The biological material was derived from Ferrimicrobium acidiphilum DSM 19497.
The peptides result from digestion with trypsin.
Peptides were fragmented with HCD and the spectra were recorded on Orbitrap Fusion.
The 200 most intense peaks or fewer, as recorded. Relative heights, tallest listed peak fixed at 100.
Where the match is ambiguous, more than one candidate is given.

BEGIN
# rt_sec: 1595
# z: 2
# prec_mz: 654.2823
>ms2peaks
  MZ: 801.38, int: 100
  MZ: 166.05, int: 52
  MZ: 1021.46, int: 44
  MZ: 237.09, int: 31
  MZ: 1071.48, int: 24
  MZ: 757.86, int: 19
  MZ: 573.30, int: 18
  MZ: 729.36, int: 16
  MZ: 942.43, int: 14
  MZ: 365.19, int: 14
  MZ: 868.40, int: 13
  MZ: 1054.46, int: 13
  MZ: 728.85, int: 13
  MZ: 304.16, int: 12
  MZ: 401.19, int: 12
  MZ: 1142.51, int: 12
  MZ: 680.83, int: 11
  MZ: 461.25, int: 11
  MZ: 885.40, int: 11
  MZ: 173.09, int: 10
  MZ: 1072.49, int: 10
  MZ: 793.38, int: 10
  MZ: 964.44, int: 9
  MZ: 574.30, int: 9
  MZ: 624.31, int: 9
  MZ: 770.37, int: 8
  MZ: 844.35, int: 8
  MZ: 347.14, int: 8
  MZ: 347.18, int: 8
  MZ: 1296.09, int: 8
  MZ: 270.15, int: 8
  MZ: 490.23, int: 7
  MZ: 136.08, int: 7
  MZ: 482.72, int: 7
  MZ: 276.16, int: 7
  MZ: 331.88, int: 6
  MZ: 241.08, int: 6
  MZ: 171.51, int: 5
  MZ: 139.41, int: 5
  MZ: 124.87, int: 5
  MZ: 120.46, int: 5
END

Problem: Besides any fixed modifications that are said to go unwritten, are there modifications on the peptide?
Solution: Yes. Modification entry: oxidation on M11.

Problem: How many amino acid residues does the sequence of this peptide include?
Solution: Number of residues: 11.

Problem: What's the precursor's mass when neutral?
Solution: The expression (m/z − 1.00728) × 2 evaluates to 1306.550 Da.

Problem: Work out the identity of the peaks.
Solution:
136.08 → imm(Y)
166.05 → y1
173.09 → y2-64
237.09 → y2
347.18 → b3-18
365.19 → b3
461.25 → b4-17
624.31 → b5-17
770.37 → b6
868.40 → b7-17
885.40 → b7
942.43 → b8
1054.46 → b9-17
1071.48 → b9
1072.49 → b9 13C
1142.51 → b10

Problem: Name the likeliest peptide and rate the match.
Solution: QVHLYEDGEAM[+15.9949], high

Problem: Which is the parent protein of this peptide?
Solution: Aspartyl/glutamyl-tRNA(Asn/Gln) amidotransferase subunit B (gatB, A0A0D8FYL8), residues 245 to 255.

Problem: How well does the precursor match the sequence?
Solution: The calculated m/z comes out at 654.2823, for an error of +0.1 ppm.

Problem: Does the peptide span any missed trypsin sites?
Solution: None present.